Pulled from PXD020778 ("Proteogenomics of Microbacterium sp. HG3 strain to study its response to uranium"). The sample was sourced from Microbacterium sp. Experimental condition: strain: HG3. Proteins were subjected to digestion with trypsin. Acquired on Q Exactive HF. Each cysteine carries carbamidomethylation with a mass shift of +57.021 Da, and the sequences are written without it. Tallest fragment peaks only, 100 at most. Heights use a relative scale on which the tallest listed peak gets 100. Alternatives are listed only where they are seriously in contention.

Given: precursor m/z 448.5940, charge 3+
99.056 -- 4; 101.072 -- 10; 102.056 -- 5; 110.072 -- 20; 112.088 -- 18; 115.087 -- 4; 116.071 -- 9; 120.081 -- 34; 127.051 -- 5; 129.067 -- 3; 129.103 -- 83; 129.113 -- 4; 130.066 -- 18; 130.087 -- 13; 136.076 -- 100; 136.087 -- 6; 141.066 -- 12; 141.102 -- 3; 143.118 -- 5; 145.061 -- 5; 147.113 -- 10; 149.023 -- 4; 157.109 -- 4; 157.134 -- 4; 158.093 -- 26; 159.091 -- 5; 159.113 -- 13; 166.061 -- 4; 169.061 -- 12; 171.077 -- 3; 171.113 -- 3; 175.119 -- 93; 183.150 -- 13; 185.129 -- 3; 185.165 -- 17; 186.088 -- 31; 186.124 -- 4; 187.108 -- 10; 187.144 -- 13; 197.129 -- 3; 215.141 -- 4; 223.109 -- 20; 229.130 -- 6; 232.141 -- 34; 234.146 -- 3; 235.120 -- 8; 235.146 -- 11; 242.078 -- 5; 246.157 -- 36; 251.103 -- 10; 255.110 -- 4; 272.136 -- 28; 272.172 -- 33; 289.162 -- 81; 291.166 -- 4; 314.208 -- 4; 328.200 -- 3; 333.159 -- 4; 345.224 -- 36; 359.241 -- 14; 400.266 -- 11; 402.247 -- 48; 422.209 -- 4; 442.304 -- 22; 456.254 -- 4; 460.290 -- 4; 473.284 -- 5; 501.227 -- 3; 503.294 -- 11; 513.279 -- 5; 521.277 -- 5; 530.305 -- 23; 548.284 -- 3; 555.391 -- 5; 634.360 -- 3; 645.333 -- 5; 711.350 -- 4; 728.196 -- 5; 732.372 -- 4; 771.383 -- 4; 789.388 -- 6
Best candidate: KTLVLGSN[Deamidated]GQLGR [very high]
Modifications: deamidation on N8 | Calculated mass: 1342.7569 Da | Precursor error: +2.5 ppm | Order not shown by the fragments: K1-V4
Interpreted peaks: [(175.119, "y1"), (345.224, "y3"), (232.141, "y2"), (158.093, "y1-NH3"), (530.305, "y5"), (442.304, "b4"), (112.088, "imm. R-NH3"), (101.072, "imm. Q"), (789.388, "y8"), (473.284, "y4"), (645.333, "y6"), (555.391, "b5"), (513.279, "y5-NH3"), (771.383, "y8-H2O"), (314.208, "int(TLV)"), (732.372, "y7"), (129.113, "imm. R"), (157.109, "y1-H2O"), (456.254, "y4-NH3"), (328.200, "y3-NH3")]